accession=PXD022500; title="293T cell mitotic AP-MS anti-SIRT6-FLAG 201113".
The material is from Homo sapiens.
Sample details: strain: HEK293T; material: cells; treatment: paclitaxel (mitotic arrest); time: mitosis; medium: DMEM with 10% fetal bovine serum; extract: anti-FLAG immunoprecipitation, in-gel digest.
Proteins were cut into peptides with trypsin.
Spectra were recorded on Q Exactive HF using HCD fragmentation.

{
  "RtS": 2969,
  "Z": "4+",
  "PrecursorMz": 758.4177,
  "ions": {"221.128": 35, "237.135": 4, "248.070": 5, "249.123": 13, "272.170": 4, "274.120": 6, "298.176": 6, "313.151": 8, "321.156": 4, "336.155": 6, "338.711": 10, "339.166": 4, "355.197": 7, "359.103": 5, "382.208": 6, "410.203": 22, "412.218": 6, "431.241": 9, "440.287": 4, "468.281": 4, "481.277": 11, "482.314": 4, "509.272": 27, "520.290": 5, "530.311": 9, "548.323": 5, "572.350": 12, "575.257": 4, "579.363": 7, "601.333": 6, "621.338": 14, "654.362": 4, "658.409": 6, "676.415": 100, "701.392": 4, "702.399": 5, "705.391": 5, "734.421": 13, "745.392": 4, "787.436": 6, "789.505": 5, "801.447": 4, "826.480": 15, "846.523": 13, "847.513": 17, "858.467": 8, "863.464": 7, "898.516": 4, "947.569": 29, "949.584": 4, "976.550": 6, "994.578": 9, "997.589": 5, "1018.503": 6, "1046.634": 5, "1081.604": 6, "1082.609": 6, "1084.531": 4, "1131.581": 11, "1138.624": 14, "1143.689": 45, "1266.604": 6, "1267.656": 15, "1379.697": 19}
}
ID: TFSWASVTSK[+57.0215]NLPPSGAVPVTGIPPHVVK
Assignment confidence: 0.35
Measured neutral mass: 3029.642 Da
Explained peaks: a2 (221.128) | HV internal (237.135) | b2 (249.123) | SW internal (274.120) | PVT internal (298.176) | PSGA internal (313.151) | b3 (336.155) | y6(2+) (338.711) | PPSG internal (339.166) | PVTG internal (355.197) | PPSGA internal (410.203) | PSGAV internal (412.218) | PPHV internal (431.241) | PVTGI internal (468.281) | y4 (482.314) | PPSGAV internal (509.272) | PPHVV internal (530.311) | y11(2+) (572.350) | b5-18 (575.257) | y5 (579.363) | y6 (676.415) | y7 (789.505) | y17(2+) (826.480) | y8 (846.523) | y9 (947.569) | y10 (1046.634) | y11 (1143.689) | b11 (1266.604) | b12 (1379.697)